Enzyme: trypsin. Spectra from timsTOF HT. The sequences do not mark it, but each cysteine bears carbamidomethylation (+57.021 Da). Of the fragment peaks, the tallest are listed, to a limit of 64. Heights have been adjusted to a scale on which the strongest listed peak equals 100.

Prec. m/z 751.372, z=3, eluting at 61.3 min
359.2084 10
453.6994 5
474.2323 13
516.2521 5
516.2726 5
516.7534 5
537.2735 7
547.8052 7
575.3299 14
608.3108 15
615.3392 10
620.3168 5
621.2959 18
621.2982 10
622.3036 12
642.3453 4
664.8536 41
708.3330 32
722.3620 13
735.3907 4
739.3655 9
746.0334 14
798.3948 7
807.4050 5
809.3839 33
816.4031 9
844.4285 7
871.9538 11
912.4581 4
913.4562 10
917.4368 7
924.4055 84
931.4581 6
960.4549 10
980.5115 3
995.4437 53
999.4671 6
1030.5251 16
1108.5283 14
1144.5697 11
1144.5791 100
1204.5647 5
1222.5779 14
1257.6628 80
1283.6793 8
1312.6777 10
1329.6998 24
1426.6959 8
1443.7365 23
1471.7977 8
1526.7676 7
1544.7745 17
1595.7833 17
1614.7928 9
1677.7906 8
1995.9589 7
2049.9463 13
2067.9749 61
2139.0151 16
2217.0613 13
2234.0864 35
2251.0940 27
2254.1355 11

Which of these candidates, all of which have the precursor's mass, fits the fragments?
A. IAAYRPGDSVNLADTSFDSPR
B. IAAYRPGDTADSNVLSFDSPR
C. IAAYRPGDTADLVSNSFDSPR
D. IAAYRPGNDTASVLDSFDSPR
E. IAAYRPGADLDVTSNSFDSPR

A - IAAYRPGDSVNLADTSFDSPR. How many b and y ions match? 24 for A, 12 for B, 12 for C, 11 for D and 11 for E.

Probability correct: 99%
Assigned peaks:
b11+: 1144.5791
y8+: 924.4055
b12+: 1257.6628
y19+: 2067.9749
y9+: 995.4437
b13++: 664.8536
y7+: 809.3839
y6+: 708.3330
b14+: 1443.7365
b15+: 1544.7745
y20+: 2139.0151
b10+: 1030.5251
y10+: 1108.5283
b5+: 575.3299
y11+: 1222.5779
b14++: 722.3620
y19-H2O+: 2049.9463
y4+: 474.2323
y3+: 359.2084
b9-H2O+: 913.4562
y5+: 621.2982
b16++: 816.4031
b16-NH3+: 1614.7928
y16+: 1677.7906
b14-NH3+: 1426.6959
b15-H2O+: 1526.7676
b8+: 844.4285
y17++: 917.4368
b9+: 931.4581
b16-H2O++: 807.4050
y8-H2O++: 453.6994
y11-H2O+: 1204.5647